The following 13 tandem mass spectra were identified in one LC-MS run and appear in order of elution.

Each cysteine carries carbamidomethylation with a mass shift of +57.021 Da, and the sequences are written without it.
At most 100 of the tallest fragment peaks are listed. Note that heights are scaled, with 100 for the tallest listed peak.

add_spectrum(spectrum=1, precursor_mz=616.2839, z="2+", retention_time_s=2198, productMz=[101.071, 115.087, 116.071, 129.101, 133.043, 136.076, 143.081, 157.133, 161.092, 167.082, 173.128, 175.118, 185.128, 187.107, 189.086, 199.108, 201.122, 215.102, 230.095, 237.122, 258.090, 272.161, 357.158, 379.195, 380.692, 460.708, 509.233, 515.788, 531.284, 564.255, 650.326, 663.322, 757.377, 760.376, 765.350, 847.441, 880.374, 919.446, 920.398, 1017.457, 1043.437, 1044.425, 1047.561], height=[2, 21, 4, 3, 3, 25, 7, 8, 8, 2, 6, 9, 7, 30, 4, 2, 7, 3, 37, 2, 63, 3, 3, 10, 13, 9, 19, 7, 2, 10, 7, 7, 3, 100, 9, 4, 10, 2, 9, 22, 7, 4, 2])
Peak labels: Imm-C(cam) at 133.043, y1 at 175.118, a2 at 187.107, b2 at 215.102, int. PC-CO at 230.095, int. PC at 258.090, int. VPC at 357.158, y7++ at 380.692, y8++ at 460.708, y9++ at 509.233, y5 at 564.255, y6 at 663.322, y7 at 760.376, y8 at 920.398, y9 at 1017.457
Potential peptides: {"DVPCPVCAGTR": "very strong, 99%"}

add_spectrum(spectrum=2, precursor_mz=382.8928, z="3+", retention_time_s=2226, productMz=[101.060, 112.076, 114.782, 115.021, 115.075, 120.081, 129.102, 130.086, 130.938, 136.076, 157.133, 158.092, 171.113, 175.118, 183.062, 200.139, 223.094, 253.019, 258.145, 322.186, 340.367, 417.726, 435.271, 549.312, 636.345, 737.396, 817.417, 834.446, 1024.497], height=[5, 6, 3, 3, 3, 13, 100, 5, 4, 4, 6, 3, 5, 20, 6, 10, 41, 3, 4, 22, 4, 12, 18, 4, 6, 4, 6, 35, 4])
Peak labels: Imm-F at 120.081, a2 at 157.133, y1-NH3 at 158.092, y1 at 175.118, int. AK at 200.139, y2 at 322.186, y7++ at 417.726, y3 at 435.271, y4 at 549.312, y5 at 636.345, y6 at 737.396, y7-NH3 at 817.417, y7 at 834.446
Potential peptides: {"LAKPTSNLFR": "very strong, 99%"}

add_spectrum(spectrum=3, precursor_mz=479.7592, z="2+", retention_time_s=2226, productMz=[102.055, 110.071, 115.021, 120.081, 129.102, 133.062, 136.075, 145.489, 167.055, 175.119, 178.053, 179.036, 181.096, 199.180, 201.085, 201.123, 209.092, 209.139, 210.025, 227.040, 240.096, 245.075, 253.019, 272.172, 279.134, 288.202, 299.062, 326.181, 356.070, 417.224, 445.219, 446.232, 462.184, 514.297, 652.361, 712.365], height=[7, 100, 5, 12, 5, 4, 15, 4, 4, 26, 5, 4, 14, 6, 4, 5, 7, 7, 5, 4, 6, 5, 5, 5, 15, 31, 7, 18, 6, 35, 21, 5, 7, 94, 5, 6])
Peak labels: Imm-E at 102.055, Imm-H at 110.071, y1 at 175.119, a2 at 181.096, b2 at 209.092, y2 at 288.202, y5++ at 326.181, a4 at 417.224, b4 at 445.219, y4 at 514.297
Potential peptides: {"(pyro)-QPVHPELR": "very strong, 98%"}

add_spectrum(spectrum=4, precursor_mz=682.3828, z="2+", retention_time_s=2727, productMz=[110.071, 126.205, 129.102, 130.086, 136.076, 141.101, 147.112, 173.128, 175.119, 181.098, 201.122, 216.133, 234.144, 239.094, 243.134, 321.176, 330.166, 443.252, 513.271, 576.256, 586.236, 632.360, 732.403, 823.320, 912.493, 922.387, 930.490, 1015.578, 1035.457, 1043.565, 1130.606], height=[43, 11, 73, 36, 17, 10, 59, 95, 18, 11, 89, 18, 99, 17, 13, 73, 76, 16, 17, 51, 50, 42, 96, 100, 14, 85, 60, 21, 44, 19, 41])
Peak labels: y1-H2O at 129.102, y1-NH3 at 130.086, Imm-Y at 136.076, y1 at 147.112, y2-H2O at 216.133, y2 at 234.144, y3 at 321.176, y6 at 632.360, b6 at 732.403, b8-H2O at 912.493
Potential peptides: {"IYRDALPTLSSK": "strong, 90%"}
Probable second peptide in the scan: SLEIVSCPSCGR (2+), giving y1 at 175.119, b2 at 201.122, b3 at 330.166, b4 at 443.252, y5 at 576.256, y7 at 823.320, y8 at 922.387

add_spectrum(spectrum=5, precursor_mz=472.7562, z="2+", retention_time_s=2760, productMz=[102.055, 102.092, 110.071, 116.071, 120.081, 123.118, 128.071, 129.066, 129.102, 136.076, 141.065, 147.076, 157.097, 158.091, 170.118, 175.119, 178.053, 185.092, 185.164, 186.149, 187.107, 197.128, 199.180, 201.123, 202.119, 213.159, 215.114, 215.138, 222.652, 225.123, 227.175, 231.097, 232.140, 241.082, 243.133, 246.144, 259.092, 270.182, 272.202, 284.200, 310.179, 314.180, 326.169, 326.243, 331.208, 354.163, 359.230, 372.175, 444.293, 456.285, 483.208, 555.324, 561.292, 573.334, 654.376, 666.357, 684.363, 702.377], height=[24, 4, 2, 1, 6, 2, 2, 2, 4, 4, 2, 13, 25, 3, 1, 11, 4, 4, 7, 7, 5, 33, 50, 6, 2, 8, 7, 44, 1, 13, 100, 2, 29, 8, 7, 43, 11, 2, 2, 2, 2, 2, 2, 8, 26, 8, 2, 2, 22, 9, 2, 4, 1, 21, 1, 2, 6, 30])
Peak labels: a1 at 102.055, y1-NH3 at 158.091, y1 at 175.119, y2-NH3 at 215.114, a2 at 215.138, y4++ at 222.652, b2-H2O at 225.123, y2 at 232.140, b2 at 243.133, int. LVG at 270.182, y3-NH3 at 314.180, y3 at 331.208, b3-H2O at 354.163, b3 at 372.175, y4 at 444.293, b4-H2O at 483.208, y5-H2O at 555.324, y5 at 573.334, y6-H2O at 684.363, y6 at 702.377
Potential peptides: {"ELEELVGR": "very strong, 99%"}

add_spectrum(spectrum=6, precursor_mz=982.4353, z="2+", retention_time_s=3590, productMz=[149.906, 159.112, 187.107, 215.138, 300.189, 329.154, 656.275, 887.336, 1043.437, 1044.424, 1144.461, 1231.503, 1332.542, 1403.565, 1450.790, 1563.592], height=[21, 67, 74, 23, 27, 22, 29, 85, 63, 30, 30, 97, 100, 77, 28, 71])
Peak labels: a2 at 159.112, b2 at 187.107, int. LT at 215.138, b3 at 300.189, y5 at 656.275, y7 at 887.336, y9 at 1043.437, y10 at 1144.461, y11 at 1231.503, y12 at 1332.542, y13 at 1403.565, y14 at 1563.592
Potential peptides: {"SVLTCATSTGVCATCYGR": "strong, 90%"}

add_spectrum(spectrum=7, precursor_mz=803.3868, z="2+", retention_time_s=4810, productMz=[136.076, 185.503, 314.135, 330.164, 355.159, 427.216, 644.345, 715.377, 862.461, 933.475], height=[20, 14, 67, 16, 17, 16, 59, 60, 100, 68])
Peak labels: int. DPT at 314.135, int. TDL at 330.164, int. PTDL at 427.216, y7 at 644.345, y8 at 715.377, y9 at 862.461, y10 at 933.475
Potential peptides: {"MDPTDLAFAGAAAQAR": "strong, 90%"}

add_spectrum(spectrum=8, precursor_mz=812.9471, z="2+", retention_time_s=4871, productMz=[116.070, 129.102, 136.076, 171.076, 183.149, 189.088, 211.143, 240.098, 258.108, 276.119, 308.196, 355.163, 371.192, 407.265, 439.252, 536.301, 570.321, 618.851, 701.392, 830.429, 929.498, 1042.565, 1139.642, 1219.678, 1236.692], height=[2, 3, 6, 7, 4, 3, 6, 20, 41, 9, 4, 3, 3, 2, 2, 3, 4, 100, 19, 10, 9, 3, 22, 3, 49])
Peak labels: b2-H2O at 171.076, int. LP-CO at 183.149, b2 at 189.088, int. LP at 211.143, b3-H2O at 258.108, b3 at 276.119, int. LPP at 308.196, b4-H2O at 371.192, int. PPLV at 407.265, int. PLVE at 439.252, y11++ at 570.321, y12++ at 618.851, y7 at 701.392, y8 at 830.429, y9 at 929.498, y11 at 1139.642, y12-NH3 at 1219.678, y12 at 1236.692
Potential peptides: {"STSLPPLVEPASALSR": "strong, 90%"}

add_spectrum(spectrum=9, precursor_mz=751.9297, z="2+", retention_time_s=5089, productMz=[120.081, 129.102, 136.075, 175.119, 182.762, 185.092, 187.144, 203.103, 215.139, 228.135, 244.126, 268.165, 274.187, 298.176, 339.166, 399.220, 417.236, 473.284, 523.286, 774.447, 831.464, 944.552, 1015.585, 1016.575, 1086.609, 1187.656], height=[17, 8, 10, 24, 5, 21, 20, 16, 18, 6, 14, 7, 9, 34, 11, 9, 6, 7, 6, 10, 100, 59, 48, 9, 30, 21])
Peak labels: y1 at 175.119, b2-H2O at 185.092, int. TL-CO at 187.144, b2 at 203.103, int. TL at 215.139, int. QV at 228.135, y2 at 274.187, b3-H2O at 298.176, b4-H2O at 399.220, b4 at 417.236, y4 at 473.284, y7 at 774.447, y8 at 831.464, y9 at 944.552, y10 at 1015.585, y11 at 1086.609, y12 at 1187.656
Potential peptides: {"TTLTAALGSTLAQVR": "very strong, 99%"}

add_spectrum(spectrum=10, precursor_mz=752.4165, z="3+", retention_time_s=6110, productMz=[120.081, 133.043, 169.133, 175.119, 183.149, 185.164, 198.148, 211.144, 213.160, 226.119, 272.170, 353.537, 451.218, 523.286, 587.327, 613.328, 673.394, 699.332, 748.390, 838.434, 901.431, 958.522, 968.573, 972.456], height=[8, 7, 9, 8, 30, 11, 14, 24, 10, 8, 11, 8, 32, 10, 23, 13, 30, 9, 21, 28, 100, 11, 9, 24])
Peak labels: Imm-F at 120.081, Imm-C(cam) at 133.043, y1 at 175.119, int. PI-CO at 183.149, a2 at 185.164, int. PI at 211.144, b2 at 213.160, int. PGA at 226.119, y2 at 272.170, y8++ at 451.218, int. PPSLAG at 523.286, y5 at 587.327, y8 at 901.431, y9 at 972.456
Potential peptides: {"LVPIPGAPPSLAGLAPGCPFAPR": "strong, 90%"}

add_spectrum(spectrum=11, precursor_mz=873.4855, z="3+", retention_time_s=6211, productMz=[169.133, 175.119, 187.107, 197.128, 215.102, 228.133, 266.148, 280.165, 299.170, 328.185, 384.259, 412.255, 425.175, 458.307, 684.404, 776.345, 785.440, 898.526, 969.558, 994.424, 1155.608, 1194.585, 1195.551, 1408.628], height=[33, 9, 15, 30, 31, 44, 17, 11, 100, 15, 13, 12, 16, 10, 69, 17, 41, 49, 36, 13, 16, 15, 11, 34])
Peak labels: int. PV-CO at 169.133, y1 at 175.119, int. PV at 197.128, b2 at 228.133, b3 at 299.170, a4 at 384.259, b4 at 412.255, y4 at 458.307, y6 at 684.404, y7 at 785.440, y8 at 898.526, y9 at 969.558
Potential peptides: {"LNALPVVNAGGGMVVADAALTPELVAR": "strong, 90%"}

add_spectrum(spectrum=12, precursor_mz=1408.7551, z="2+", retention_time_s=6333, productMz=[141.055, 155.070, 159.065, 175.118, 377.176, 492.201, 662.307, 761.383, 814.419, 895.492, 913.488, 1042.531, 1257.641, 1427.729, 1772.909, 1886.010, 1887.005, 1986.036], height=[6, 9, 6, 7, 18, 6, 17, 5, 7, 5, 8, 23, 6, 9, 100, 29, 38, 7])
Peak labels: y1 at 175.118, y3 at 377.176, y4 at 492.201, y6 at 662.307, y7 at 761.383, b9-H2O at 814.419, b10-H2O at 913.488, y10 at 1042.531, y12 at 1257.641, y14 at 1427.729, y17 at 1772.909, y18 at 1886.010, y18 isotope at 1887.005
Potential peptides: {"LLAGSTTSTVLPFTGLNTPLAVAVDSDR": "strong, 90%"}

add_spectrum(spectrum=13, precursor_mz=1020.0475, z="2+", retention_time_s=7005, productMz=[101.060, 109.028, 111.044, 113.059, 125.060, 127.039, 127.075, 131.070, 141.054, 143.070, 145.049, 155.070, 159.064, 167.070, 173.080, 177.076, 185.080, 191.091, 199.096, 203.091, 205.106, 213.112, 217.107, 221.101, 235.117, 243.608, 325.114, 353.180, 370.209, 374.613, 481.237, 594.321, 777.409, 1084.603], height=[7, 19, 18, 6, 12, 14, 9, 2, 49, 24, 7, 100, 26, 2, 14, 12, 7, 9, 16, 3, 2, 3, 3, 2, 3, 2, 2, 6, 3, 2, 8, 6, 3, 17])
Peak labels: b4 at 353.180, b5 at 481.237, b6 at 594.321, y6 at 777.409, y9 at 1084.603
Potential peptides: {"(pyro)-QGIAQLFDVPPLPYQELK": "strong, 90%"}

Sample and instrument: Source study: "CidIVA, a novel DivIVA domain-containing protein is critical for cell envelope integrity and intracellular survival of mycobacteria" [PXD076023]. FLAG immunoprecipitation from cell lysates; reduction with TCEP, alkylation with iodoacetamide, trypsin digestion 16 h at 37 °C, C18 cleanup; LC-MS/MS on Orbitrap, Proteome Discoverer results. Sample details: organism: Mycobacterium smegmatis; material: cell lysate immunoprecipitate; treatment: anti-FLAG pull-down; time: 12 h growth. The digestion used trypsin. Precursors were fragmented using HCD; instrument: orbitrap.